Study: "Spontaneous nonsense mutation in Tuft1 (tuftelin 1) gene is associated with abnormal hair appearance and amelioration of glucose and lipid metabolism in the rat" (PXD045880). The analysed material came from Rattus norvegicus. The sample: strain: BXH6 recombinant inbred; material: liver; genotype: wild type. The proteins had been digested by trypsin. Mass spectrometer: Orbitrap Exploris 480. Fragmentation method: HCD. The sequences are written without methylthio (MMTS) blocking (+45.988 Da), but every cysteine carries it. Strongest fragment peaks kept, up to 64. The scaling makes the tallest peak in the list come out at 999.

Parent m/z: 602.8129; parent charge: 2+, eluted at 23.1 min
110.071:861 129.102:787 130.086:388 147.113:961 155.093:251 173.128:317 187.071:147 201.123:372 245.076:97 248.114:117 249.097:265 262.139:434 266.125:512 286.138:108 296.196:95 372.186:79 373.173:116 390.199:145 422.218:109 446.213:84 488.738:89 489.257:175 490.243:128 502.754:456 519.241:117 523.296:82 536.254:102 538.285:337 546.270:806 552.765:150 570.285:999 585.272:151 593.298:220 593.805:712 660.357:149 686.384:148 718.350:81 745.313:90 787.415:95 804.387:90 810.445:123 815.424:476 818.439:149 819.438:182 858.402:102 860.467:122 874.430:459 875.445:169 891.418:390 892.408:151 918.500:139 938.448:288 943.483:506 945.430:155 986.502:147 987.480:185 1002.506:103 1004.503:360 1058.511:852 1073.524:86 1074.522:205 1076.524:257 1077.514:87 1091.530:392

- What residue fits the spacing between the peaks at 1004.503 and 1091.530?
  The match is serine (S): gap 87.027, residue mass 87.032.

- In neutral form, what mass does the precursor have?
  1203.611 Da, obtained as 2 × (m/z − 1.00728).

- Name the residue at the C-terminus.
  K (lysine).

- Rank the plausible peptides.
  LSISREEQDK
ID confidence: almost certain, 99%

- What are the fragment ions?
  129.10 is y1-H2O, 130.09 is y1-NH3, 147.11 is y1, 173.13 is a2, 201.12 is b2, 262.14 is y2, 296.20 is b3-H2O, 372.19 is y3-H2O, 373.17 is y3-NH3, 390.20 is y3, 446.21 is y7++, 502.75 is y8++, 519.24 is y4, 546.27 is y9++, 593.81 is precursor-H2O++, 686.38 is b6, 804.39 is y6, 815.42 is b7, 891.42 is y7, 943.48 is b8, 987.48 is y8-NH3, 1004.50 is y8, 1058.51 is b9, 1073.52 is y9-H2O, 1091.53 is y9

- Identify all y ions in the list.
  y1, y2, y3, y4, y6, y7, y8 and y9.

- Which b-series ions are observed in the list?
  b2, b6, b7, b8 and b9.

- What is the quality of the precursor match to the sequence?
  The calculated value is m/z 602.8120, and the resulting error is +1.4 ppm.